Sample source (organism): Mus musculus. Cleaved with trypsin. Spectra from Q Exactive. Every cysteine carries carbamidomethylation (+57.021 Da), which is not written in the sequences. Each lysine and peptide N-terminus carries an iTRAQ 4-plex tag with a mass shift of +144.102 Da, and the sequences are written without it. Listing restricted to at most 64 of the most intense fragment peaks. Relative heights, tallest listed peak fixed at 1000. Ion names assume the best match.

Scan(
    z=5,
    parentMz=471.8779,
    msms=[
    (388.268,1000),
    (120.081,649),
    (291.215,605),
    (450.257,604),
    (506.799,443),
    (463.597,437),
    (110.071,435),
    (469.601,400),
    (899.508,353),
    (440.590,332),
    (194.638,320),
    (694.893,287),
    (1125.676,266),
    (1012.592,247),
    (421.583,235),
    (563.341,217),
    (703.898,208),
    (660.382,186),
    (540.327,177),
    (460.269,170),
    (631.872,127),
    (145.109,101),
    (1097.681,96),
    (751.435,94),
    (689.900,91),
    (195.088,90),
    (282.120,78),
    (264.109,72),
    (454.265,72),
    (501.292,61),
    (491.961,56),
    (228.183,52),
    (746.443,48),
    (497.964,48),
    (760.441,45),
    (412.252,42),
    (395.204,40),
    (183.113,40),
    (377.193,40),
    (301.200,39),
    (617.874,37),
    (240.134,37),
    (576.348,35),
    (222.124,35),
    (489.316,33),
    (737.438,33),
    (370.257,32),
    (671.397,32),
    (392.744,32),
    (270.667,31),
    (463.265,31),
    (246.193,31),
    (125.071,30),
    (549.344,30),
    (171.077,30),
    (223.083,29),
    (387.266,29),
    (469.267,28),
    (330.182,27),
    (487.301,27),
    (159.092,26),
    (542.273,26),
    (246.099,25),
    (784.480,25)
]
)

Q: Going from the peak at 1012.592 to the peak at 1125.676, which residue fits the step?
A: For a gap of 113.084, the match is leucine or isoleucine (L/I), with residue mass 113.084.

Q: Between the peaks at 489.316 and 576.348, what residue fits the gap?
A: Difference 87.032, in line with serine (S) (residue mass 87.032).

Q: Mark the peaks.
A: 110.071 imm H | 120.081 imm F | 145.109 whole tag | 194.638 y2++ | 195.088 int. HG | 264.109 int. HGS-H2O | 282.120 int. HGS | 291.215 y1+ | 370.257 y2-H2O+ | 388.268 y2+ | 392.744 b6++ | 395.204 int. LHGS | 421.583 b10+++ | 440.590 b11+++ | 450.257 b7++ | 469.601 b12+++ | 489.316 y3+ | 506.799 b8++ | 563.341 b9++ | 576.348 y4+ | 631.872 b10++ | 660.382 b11++ | 671.397 b5+ | 694.893 b12-H2O++ | 703.898 b12++ | 751.435 b13-H2O++ | 760.441 b13++ | 784.480 b6+ | 899.508 b7+ | 1012.592 b8+ | 1097.681 a9+ | 1125.676 b9+

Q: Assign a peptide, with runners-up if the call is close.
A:
- LRGEALDLLHGSLFLSTPK (prob. 99%)

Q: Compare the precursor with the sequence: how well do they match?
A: By calculation the m/z is 471.8786, which means an error of -1.5 ppm.

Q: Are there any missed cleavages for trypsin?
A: 1, namely after R2.

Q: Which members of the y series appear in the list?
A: y1, y2, y3 and y4.

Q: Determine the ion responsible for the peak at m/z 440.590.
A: m/z 440.590 corresponds to b11+++, i.e. the first 11 residues (LRGEALDLLHG), charge 3+.